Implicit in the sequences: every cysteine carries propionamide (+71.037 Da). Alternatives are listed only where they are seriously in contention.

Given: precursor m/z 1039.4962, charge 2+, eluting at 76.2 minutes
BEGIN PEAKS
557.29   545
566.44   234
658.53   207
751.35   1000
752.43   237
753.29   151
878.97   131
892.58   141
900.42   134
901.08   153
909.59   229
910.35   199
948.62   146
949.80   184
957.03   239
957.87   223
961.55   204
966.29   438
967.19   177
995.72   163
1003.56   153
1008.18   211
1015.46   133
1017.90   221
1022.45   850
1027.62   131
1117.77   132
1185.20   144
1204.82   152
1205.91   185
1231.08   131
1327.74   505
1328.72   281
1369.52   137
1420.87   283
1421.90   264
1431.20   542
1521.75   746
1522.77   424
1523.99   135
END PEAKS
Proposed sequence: FRFDGQPINETDTPAQLE
Match confidence: confident, 99%
Alternative assignments: none close
Formula: C91H136N24O32 | Calculated mass: 2076.9752 Da | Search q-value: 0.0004 | Termini: one end was not made by the enzyme | Stretches of unproven order: F1-D4, G5-Q6, P7-I8, T11-D12, P14-Q16, L17-E18
Fragment annotation: y5 (557.29), b4 (566.44), y6 (658.53), b6 (751.35), b6 isotope (752.43), b16++ (909.59), b8 (961.55), y17++ or b17++ (966.29), y9 (1003.56), y10 (1117.77), b10 (1204.82), y12 (1327.74), y12 isotope (1328.72), b12 (1420.87), b12 isotope (1421.90), b13 (1521.75), b13 isotope (1522.77)

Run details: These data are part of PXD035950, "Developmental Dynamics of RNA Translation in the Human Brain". Sample species: Homo sapiens. Conditions of this sample: material: neurons. Protease for the digest: trypsin. Fragment spectra were generated by CID and measured on LTQ Orbitrap Velos. Fragment tolerance: 0.5 m/z.